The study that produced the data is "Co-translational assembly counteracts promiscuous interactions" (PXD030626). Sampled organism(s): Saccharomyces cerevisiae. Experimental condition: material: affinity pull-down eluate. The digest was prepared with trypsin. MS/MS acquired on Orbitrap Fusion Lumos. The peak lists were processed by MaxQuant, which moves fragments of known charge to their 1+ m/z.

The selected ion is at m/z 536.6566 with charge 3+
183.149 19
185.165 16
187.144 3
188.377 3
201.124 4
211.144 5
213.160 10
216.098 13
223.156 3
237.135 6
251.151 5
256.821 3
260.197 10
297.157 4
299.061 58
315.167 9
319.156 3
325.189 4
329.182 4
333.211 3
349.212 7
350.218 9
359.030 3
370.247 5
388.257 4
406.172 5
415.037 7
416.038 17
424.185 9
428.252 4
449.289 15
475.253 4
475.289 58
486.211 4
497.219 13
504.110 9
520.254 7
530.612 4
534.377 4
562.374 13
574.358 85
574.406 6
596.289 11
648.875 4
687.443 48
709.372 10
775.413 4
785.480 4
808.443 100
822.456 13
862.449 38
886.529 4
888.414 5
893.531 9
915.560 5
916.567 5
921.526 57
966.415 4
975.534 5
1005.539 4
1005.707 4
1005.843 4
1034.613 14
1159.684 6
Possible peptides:
1. VLVHLMDILVSQIK - confident
Mods: none
Molecular formula: C74H130N18O19S
Share of listed intensity explained: 64%
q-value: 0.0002
Protein match: General negative regulator of transcription subunit 1 (CDC39, P25655)
Location: 1366-1379
Neutral mass: 1606.948 Da
Order taken from the database: V1-L2, I13-K14
Annotated peaks: 185.165 (a2); 213.160 (b2); 216.098 (int. SQ); 223.156 (int. HL-28); 237.135 (int. VH); 251.151 (int. HL); 260.197 (y2); 297.157 (int. VSQ-18); 315.167 (int. VSQ); 329.182 (int. SQI); 350.218 (int. LVH); 370.247 (y3-18); 388.257 (y3); 428.252 (int. LVSQ); 449.289 (b4); 475.289 (y4); 497.219 (int. HLMD); 534.377 (a5); 562.374 (b5); 574.358 (y5); 648.875 (y11^2); 687.443 (y6); 808.443 (b7); 893.531 (a8); 915.560 (y8); 916.567 (y8 iso1); 921.526 (b8); 1034.613 (b9); 1159.684 (y10)